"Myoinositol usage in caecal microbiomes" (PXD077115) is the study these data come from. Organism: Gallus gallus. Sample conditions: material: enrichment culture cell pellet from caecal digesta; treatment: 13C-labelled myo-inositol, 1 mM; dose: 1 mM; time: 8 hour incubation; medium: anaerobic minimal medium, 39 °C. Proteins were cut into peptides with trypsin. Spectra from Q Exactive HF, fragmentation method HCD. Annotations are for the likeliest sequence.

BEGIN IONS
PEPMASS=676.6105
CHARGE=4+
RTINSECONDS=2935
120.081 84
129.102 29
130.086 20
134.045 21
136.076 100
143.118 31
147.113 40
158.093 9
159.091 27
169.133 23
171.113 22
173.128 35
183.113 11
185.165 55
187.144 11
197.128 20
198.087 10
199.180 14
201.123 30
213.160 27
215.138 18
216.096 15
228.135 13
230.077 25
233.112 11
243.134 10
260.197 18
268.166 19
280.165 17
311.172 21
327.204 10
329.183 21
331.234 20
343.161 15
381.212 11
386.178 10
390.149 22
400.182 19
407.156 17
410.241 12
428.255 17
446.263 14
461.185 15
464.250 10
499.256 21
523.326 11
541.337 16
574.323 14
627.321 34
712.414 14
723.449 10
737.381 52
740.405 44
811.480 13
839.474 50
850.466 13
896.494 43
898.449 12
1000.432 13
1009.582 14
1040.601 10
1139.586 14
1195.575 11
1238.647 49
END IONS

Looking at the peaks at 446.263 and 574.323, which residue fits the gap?
The gap equals 128.060 and corresponds to glutamine (Q), which has a residue mass of 128.059.

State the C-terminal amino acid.
It is lysine (K).

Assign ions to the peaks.
  147.113 y1 +K
  260.197 y2 +I
  331.234 y3 +A
  446.263 y4 +D
  574.323 y5 +Q
  737.381 y6 +Y
  850.466 y7 +I
  1195.575 y10 +C(cam)NA
  213.160 b2 +VL
  327.204 b3 +N
  428.255 b4 +T
  541.337 b5 +L
  129.102 y1-H2O
  130.086 y1-NH3
  410.241 b4-H2O
  523.326 b5-H2O
  723.449 b7-H2O
  185.165 a2
  311.172 internal LNT-H2O
  329.183 internal LNT
  407.156 internal YQD
  120.081 imm F
  136.076 imm Y

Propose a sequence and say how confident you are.
VLNTLISLLEQFHC(cam)NAIYQDAIK [99%]